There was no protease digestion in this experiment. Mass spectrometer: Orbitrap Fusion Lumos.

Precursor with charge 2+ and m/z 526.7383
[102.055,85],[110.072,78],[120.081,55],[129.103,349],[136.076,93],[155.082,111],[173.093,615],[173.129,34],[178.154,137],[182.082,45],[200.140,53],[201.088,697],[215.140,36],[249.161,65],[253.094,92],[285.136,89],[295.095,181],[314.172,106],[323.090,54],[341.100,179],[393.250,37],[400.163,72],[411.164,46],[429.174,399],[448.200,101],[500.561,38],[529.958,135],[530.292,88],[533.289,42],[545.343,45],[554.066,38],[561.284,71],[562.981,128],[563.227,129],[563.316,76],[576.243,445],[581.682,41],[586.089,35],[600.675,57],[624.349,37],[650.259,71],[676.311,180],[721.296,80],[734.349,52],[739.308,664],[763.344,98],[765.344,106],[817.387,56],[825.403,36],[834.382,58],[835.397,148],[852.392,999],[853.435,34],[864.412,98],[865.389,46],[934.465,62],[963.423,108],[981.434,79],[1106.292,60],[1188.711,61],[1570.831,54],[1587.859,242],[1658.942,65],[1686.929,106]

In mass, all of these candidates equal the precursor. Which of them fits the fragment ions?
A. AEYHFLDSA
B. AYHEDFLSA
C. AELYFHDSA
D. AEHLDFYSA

C, AELYFHDSA.

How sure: very high, 99%
Peaks accounted for: imm E at 102.055, imm H at 110.072, imm F at 120.081, imm Y at 136.076, a2 at 173.093, b2 at 201.088, int HD at 253.094, int FH at 285.136, b3 at 314.172, int FHD at 400.163, y4-H2O at 411.164, y4 at 429.174, int YFH at 448.200, int LYFH at 561.284, int YFHD at 563.227, y5 at 576.243, y6-H2O at 721.296, y6 at 739.308, y7-H2O at 834.382, y7 at 852.392, b8 at 963.423, y8 at 981.434